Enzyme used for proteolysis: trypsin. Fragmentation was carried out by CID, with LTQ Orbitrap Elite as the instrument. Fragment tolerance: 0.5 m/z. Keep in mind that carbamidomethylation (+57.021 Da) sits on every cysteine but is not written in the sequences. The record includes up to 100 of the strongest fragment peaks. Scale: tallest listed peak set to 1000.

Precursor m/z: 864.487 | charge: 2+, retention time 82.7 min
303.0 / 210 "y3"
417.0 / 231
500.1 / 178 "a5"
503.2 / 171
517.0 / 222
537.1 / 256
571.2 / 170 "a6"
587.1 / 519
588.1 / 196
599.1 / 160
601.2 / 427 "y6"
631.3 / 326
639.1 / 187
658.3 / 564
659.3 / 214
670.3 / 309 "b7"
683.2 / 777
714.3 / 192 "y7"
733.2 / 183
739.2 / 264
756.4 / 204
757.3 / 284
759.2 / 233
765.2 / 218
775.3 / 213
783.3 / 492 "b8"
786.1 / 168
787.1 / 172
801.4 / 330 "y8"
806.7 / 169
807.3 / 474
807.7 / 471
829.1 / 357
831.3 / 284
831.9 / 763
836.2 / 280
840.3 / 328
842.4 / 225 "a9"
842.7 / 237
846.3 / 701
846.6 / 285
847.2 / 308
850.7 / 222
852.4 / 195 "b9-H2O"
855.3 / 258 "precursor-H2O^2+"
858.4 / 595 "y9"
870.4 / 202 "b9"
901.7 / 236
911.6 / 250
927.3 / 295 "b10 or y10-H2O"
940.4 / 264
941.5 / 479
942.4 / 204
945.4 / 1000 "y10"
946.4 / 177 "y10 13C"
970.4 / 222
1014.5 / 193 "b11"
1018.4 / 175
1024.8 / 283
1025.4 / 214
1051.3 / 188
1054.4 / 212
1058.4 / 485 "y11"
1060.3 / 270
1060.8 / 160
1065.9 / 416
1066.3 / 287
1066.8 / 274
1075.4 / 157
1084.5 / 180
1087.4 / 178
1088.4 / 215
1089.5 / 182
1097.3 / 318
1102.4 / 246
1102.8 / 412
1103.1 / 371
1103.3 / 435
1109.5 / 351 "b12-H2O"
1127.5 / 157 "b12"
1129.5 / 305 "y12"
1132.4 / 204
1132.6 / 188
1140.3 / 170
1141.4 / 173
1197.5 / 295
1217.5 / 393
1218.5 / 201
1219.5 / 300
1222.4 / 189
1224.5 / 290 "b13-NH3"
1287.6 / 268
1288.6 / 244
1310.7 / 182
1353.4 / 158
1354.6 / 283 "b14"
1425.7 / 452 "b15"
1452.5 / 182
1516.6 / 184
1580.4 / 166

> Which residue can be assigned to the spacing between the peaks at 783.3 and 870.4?
The gap comes to 87.1. The residue that fits is serine (S), residue mass 87.0.

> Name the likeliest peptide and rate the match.
VVIDTAALSGSINLAGAR
Confidence: 99%
Alternative assignments: none in contention